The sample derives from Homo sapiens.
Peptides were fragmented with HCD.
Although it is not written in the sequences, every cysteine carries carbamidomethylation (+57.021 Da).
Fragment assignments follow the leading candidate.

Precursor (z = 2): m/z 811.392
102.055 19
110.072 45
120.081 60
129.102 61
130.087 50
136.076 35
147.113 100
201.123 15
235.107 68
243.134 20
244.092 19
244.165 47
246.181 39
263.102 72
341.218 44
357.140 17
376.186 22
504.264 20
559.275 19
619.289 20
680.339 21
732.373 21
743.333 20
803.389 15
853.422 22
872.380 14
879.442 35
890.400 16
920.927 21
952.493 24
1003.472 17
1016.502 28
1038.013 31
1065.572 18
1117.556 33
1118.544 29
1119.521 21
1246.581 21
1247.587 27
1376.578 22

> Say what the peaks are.
y(1)+ 147.113
y(2)+ 246.181
y(4)+ 504.264
y(5)+ 619.289
y(6)+ 732.373
y(7)+ 879.442
y(8)+ 1016.502
y(9)+ 1117.556
y(9)++ 559.275
y(10)+ 1246.581
y(11)++ 680.339
b(2)+ 263.102
b(3)+ 376.186
b(6)+ 743.333
b(7)+ 890.400
b(8)+ 1003.472
y(1)-H2O+ 129.102
y(1)-NH3+ 130.087
b(7)-H2O+ 872.380
a(2)+ 235.107
int. LE 243.134
E immonium 102.055
H immonium 110.072
F immonium 120.081
y(10)+ isotope 1247.587

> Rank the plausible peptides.
DFLETHFLDEEVK [high]

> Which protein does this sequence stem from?
Ferritin light chain (FTL, P02792), residues 128 to 140.

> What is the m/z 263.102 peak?
m/z 263.102 is identified as b(2)+, representing the first 2 residues (DF), charge 1+.

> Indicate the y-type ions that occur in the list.
y1, y2, y4, y5, y6, y7, y8, y9, y10 and y11.